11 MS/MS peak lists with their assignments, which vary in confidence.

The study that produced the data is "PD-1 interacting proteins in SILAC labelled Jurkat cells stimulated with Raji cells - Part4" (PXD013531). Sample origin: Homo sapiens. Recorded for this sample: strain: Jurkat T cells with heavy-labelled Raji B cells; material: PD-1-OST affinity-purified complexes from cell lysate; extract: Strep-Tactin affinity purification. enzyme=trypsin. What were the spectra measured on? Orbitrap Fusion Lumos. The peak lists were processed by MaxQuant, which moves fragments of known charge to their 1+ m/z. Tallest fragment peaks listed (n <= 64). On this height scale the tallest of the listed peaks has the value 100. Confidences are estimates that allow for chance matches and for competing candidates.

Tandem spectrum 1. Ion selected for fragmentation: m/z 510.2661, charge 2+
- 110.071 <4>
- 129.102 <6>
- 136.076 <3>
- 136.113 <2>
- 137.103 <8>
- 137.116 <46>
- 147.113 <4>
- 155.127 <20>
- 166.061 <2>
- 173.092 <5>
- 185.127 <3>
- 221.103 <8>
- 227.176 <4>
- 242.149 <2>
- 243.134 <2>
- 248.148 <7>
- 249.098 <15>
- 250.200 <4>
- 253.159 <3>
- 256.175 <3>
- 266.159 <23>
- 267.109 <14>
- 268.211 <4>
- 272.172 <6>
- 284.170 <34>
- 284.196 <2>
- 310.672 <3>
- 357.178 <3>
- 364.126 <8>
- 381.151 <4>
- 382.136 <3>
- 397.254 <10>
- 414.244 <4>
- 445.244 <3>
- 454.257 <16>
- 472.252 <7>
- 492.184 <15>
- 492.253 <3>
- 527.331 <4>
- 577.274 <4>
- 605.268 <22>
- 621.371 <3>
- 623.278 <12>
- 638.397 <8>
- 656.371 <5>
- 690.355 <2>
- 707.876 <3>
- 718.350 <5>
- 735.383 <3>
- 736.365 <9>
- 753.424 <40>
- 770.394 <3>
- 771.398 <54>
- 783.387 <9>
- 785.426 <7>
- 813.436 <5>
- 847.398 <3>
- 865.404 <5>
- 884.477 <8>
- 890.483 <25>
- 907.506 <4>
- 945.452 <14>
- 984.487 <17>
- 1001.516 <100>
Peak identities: 110.071 -> imm(H), 137.116 -> y1-H2O, 155.127 -> y1, 227.176 -> int. LI, 242.149 -> int. QL, 243.134 -> int. IE, 249.098 -> b2-H2O, 266.159 -> y2-H2O, 267.109 -> b2, 284.170 -> y2, 357.178 -> int. DQL, 364.126 -> b3-H2O, 381.151 -> int. HDQ, 382.136 -> b3, 397.254 -> y3, 492.184 -> b4-H2O, 605.268 -> b5-H2O, 621.371 -> y5-NH3, 623.278 -> b5, 638.397 -> y5, 718.350 -> b6-H2O, 736.365 -> b6, 753.424 -> y6, 847.398 -> b7-H2O, 865.404 -> b7, 890.483 -> y7
Candidates:
#1 EHDQLIEK[Label:13C(6)15N(2)]: almost certain
Calculated mass: 1018.5175 Da; Backbone bonds with an ion: 6 of 7

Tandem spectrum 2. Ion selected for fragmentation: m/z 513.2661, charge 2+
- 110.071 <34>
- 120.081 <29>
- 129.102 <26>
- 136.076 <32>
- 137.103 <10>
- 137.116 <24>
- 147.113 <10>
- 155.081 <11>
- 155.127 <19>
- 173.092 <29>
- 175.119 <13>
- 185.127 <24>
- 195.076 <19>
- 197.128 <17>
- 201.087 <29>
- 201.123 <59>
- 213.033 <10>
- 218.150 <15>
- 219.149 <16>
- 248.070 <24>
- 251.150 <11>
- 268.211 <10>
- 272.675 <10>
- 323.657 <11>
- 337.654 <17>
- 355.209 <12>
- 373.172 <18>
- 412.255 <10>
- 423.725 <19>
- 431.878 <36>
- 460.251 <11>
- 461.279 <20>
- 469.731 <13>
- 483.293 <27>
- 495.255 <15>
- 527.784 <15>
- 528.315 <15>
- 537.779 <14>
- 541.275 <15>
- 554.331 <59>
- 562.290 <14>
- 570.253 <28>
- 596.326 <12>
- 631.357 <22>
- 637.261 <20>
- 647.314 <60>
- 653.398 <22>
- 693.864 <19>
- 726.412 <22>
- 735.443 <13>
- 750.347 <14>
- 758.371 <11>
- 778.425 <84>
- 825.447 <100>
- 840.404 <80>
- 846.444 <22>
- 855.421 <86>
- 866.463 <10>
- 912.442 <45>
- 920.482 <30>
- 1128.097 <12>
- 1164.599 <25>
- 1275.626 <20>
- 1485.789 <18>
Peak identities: 173.092 -> a2, 185.127 -> y1, 201.087 -> b2, 412.255 -> y3, 483.293 -> y4, 554.331 -> y5, 653.398 -> y6, 825.447 -> y8
Candidates:
#1 AEGDVAALNR[Label:13C(6)15N(4)]: almost certain
Calculated mass: 1024.5177 Da; Backbone bonds with an ion: 6 of 9

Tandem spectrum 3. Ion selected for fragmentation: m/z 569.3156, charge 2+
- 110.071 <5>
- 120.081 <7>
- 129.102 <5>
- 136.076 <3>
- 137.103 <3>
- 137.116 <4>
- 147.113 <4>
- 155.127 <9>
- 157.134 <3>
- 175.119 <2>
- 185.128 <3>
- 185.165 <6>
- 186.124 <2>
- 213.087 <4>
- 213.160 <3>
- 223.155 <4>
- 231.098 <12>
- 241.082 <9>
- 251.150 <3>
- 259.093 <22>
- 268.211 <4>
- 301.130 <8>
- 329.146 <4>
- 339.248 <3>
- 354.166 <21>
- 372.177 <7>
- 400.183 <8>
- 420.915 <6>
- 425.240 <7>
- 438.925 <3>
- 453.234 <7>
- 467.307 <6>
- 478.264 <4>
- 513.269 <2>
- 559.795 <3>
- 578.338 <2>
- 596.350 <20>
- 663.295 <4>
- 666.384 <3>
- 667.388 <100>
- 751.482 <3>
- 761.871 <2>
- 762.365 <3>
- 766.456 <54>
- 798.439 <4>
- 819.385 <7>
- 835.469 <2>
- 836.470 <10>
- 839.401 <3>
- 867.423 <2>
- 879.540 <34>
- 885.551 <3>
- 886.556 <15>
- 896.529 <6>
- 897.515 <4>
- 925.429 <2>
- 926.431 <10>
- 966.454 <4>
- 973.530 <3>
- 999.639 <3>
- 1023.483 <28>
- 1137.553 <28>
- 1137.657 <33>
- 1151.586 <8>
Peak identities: 137.116 -> y1-H2O, 155.127 -> y1, 157.134 -> int. AL-CO, 185.128 -> int. AL, 185.165 -> int. LV-CO, 213.160 -> int. LV, 231.098 -> a2, 241.082 -> b2-H2O, 259.093 -> b2, 268.211 -> y2, 329.146 -> int. AEQ, 339.248 -> y3, 354.166 -> b3-H2O, 372.177 -> b3, 400.183 -> int. AEQA, 453.234 -> b4-H2O, 467.307 -> y4, 578.338 -> y5-H2O, 596.350 -> y5, 667.388 -> y6, 766.456 -> y7, 879.540 -> y8
Candidates:
#1 EELVAEQALK[Label:13C(6)15N(2)]: about even
#2 EELVAEQAIK[Label:13C(6)15N(2)]: about even

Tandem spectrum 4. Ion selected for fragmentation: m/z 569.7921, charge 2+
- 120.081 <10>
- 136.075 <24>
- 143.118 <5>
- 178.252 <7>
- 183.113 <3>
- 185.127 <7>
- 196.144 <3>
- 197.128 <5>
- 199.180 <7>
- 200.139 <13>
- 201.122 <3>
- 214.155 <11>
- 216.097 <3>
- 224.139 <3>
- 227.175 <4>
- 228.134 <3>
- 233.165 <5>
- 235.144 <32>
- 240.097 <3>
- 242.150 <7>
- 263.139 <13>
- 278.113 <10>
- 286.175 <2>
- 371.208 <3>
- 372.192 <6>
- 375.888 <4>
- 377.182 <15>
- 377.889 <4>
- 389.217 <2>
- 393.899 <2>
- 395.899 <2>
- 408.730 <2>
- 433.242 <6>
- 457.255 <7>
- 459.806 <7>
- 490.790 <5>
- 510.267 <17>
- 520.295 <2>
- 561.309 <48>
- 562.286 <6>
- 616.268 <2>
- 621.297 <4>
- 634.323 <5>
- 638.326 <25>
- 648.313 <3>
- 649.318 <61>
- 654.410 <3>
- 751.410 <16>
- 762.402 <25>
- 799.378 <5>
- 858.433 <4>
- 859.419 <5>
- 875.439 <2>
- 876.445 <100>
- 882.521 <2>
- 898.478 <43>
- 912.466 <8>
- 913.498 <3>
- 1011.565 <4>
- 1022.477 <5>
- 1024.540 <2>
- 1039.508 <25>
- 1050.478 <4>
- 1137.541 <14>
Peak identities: 120.081 -> imm(F), 136.075 -> imm(Y), 183.113 -> int. IS-H2O, 185.127 -> y1, 200.139 -> int. NI-CO, 201.122 -> int. IS, 228.134 -> int. NI, 235.144 -> a2, 263.139 -> b2, 278.113 -> int. YN, 286.175 -> y2, 377.182 -> b3, 433.242 -> y3, 562.286 -> y4, 649.318 -> y5, 762.402 -> y6, 858.433 -> y7-H2O, 859.419 -> y7-NH3, 876.445 -> y7, 1022.477 -> y8-NH3, 1039.508 -> y8
Candidates:
#1 VYNISEFTR[Label:13C(6)15N(4)]: almost certain
Calculated mass: 1137.5694 Da; Backbone bonds with an ion: 8 of 8

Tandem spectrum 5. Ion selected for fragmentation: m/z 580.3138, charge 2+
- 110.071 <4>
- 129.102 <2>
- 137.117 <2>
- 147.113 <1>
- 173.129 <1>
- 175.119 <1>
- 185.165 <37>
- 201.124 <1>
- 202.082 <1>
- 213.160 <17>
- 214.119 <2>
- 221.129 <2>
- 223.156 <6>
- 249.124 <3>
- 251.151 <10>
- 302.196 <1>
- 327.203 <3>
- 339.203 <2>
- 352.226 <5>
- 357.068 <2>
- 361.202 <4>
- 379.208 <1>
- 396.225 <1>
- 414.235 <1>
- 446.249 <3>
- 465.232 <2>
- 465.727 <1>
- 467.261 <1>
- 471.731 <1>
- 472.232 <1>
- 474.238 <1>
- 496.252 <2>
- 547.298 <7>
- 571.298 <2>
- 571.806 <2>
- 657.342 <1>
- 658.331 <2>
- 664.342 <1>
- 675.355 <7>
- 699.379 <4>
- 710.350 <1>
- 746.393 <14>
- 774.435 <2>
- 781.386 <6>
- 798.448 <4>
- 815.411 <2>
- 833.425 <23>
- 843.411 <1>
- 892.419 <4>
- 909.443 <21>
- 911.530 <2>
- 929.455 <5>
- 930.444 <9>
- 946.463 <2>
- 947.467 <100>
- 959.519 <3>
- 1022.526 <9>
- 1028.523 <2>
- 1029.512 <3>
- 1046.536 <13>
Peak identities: 137.117 -> y1-H2O, 185.165 -> a2, 202.082 -> int. NS, 213.160 -> b2, 214.119 -> int. VN, 302.196 -> y2, 327.203 -> b3, 396.225 -> b4-H2O, 414.235 -> b4, 446.249 -> y4, 465.232 -> y9-H2O^2, 465.727 -> y9-NH3^2, 467.261 -> b5-H2O, 474.238 -> y9^2, 547.298 -> y5, 571.806 -> precursor-NH3^2, 657.342 -> y6-H2O, 658.331 -> y6-NH3, 675.355 -> y6, 746.393 -> y7, 815.411 -> y8-H2O, 833.425 -> y8, 929.455 -> y9-H2O, 930.444 -> y9-NH3, 947.467 -> y9, 1028.523 -> y10-H2O, 1029.512 -> y10-NH3, 1046.536 -> y10
Candidates:
#1 IVNSAQTGSFK[Label:13C(6)15N(2)]: almost certain
Calculated mass: 1158.6124 Da; Backbone bonds with an ion: 8 of 10

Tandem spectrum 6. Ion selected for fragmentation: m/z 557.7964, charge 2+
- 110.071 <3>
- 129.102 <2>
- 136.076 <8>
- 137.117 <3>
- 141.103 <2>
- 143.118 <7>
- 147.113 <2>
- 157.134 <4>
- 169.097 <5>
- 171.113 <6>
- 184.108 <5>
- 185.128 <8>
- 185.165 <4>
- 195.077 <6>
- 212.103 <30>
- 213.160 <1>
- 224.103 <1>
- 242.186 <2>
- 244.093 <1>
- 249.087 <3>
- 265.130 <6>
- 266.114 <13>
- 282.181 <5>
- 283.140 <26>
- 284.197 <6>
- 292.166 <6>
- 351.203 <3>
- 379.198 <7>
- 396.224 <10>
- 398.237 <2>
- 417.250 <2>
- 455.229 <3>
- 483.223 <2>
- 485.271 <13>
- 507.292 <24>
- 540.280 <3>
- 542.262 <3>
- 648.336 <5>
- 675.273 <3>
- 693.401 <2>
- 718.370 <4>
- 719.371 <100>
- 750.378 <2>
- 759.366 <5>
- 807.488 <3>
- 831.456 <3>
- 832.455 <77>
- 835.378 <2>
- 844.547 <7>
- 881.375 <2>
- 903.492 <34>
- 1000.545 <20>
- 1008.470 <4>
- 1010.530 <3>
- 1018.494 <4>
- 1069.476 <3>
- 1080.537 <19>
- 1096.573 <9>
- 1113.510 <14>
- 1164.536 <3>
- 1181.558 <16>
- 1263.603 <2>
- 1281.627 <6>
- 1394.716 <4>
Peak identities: 136.076 -> imm(Y), 141.103 -> int. PA-CO, 169.097 -> int. PA, 184.108 -> a2, 185.128 -> y1, 195.077 -> b2-NH3, 212.103 -> b2, 265.130 -> b3-H2O, 266.114 -> b3-NH3, 282.181 -> int. PAL, 283.140 -> b3, 284.197 -> y2, 379.198 -> b4-NH3, 396.224 -> b4, 398.237 -> y3, 485.271 -> y4, 542.262 -> b5-NH3, 719.371 -> y6, 832.455 -> y7, 903.492 -> y8, 1000.545 -> y9
Candidates:
#1 NPALYASNVR[Label:13C(6)15N(4)]: almost certain
Calculated mass: 1113.5806 Da; Backbone bonds with an ion: 8 of 9

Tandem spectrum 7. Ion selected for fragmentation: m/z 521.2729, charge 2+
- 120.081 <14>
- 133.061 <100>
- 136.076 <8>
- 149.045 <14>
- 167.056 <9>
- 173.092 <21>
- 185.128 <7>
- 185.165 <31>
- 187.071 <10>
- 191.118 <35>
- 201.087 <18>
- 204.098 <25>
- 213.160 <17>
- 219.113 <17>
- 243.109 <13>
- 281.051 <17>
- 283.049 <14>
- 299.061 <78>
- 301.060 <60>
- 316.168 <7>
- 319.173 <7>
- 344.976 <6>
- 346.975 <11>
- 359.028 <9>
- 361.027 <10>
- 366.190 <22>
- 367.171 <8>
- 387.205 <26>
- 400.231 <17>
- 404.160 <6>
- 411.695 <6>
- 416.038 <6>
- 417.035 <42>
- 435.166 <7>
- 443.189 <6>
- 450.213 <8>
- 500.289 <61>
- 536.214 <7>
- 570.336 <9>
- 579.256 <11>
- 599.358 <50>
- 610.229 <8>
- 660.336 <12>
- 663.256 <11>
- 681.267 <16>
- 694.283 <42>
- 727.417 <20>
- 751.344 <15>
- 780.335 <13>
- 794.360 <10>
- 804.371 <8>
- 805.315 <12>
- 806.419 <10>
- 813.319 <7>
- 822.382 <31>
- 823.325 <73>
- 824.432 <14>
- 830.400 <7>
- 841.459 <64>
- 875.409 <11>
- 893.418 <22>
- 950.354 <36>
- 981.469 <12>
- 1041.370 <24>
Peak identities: 173.092 -> a2, 185.128 -> y1, 201.087 -> b2, 316.168 -> y2, 387.205 -> y3, 443.189 -> b4, 500.289 -> y4, 599.358 -> y5, 727.417 -> y6, 824.432 -> y7-NH3, 841.459 -> y7
Candidates:
#1 AENQVLAMR[Label:13C(6)15N(4)]: almost certain
Calculated mass: 1040.5312 Da; Backbone bonds with an ion: 7 of 8

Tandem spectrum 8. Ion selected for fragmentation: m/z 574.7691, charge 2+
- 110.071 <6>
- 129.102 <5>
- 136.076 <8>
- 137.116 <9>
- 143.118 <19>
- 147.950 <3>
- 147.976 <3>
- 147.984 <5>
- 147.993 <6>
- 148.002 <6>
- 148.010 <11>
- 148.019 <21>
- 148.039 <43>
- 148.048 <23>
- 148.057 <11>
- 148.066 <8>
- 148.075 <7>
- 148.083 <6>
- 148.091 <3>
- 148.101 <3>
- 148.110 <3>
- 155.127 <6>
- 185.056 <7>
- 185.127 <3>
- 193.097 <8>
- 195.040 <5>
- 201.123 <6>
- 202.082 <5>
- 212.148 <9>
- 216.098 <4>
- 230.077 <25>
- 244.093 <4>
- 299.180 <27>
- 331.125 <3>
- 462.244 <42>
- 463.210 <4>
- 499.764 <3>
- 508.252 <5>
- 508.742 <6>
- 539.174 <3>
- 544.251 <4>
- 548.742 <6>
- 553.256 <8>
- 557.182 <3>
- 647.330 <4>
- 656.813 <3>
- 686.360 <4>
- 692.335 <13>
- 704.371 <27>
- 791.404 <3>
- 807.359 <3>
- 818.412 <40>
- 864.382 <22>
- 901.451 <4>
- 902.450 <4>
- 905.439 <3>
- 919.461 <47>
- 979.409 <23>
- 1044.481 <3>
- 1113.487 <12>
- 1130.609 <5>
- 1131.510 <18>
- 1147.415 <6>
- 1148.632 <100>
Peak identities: 136.076 -> imm(Y), 137.116 -> y1-H2O, 155.127 -> y1, 202.082 -> a2, 212.148 -> y2, 230.077 -> b2, 299.180 -> y3, 331.125 -> b3, 462.244 -> y4, 508.252 -> y9-H2O^2, 508.742 -> y9-NH3^2, 557.182 -> b5-NH3, 686.360 -> y6-H2O, 704.371 -> y6, 818.412 -> y7, 901.451 -> y8-H2O, 902.450 -> y8-H2O iso1, 919.461 -> y8
Candidates:
#1 DNTNEIYSGK[Label:13C(6)15N(2)]: almost certain
Calculated mass: 1147.5237 Da; Backbone bonds with an ion: 7 of 9

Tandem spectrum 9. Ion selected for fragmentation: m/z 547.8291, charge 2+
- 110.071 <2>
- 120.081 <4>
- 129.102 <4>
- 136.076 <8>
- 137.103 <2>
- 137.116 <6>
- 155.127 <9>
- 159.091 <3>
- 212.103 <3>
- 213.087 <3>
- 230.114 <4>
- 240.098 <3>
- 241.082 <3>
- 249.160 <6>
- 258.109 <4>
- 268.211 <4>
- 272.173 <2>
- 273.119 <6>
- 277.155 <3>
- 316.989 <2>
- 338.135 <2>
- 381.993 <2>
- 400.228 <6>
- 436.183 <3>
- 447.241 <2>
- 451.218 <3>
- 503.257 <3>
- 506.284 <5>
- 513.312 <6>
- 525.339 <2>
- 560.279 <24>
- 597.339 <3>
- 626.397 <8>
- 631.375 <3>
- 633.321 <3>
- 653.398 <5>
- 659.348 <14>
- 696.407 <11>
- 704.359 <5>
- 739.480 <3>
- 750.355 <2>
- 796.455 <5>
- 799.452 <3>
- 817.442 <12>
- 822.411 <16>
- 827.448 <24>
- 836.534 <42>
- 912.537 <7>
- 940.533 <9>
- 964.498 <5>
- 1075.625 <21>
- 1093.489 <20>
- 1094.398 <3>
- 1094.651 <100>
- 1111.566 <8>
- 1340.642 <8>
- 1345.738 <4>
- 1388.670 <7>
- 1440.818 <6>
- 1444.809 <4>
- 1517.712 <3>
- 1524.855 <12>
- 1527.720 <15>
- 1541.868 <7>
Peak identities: 136.076 -> imm(Y), 137.116 -> y1-H2O, 155.127 -> y1, 268.211 -> y2, 597.339 -> b5, 696.407 -> b6, 799.452 -> a7, 827.448 -> b7, 912.537 -> a8, 940.533 -> b8, 1094.651 -> precursor
Candidates:
#1 R[Label:13C(6)15N(4)]IGYPVMIK[Label:13C(6)15N(2)]: about even

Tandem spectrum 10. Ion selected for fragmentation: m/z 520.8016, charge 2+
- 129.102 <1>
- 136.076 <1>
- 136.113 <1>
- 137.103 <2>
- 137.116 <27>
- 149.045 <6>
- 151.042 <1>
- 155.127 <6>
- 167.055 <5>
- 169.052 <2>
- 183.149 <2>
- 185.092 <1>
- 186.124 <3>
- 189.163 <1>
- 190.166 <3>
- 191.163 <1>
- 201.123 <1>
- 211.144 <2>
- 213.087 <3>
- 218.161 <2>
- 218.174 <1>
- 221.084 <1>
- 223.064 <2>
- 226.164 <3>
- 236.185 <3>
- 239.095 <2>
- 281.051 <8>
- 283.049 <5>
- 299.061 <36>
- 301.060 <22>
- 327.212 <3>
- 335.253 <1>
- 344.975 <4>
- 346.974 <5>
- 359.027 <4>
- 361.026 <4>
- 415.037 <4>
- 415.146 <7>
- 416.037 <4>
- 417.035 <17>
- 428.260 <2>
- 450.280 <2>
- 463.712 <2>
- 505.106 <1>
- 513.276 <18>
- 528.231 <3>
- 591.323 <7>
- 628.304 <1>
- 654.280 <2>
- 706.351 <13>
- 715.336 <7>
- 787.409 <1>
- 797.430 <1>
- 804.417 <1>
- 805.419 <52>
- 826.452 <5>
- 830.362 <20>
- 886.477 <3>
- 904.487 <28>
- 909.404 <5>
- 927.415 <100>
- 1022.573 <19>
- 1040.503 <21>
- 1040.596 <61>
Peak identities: 136.076 -> imm(Y), 137.116 -> y1-H2O, 155.127 -> y1, 218.174 -> b2-H2O, 226.164 -> y2, 236.185 -> b2, 327.212 -> y3, 335.253 -> b3, 428.260 -> y4, 450.280 -> b4, 591.323 -> y5, 706.351 -> y6, 787.409 -> y7-H2O, 797.430 -> b7-H2O, 805.419 -> y7, 886.477 -> b8, 904.487 -> y8, 1040.596 -> precursor
Candidates:
#1 K[Label:13C(6)15N(2)]VVDYTTAK[Label:13C(6)15N(2)]: almost certain
Calculated mass: 1039.5885 Da; Backbone bonds with an ion: 8 of 8

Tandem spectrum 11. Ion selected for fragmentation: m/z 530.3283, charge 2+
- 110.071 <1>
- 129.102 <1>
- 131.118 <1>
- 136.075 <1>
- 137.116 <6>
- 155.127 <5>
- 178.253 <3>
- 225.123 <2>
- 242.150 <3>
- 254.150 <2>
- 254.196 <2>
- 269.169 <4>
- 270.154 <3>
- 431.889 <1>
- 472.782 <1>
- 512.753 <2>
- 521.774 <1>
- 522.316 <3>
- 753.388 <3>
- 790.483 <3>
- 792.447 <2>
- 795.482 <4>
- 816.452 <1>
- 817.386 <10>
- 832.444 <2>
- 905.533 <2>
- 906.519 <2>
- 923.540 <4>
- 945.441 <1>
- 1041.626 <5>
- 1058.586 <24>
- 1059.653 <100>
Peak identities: 137.116 -> y1-H2O, 155.127 -> y1, 792.447 -> b7, 795.482 -> y7, 905.533 -> b8, 906.519 -> y8-NH3, 923.540 -> y8, 1059.653 -> precursor
Candidates:
#1 K[Label:13C(6)15N(2)]QQQLSALK[Label:13C(6)15N(2)]: more likely than not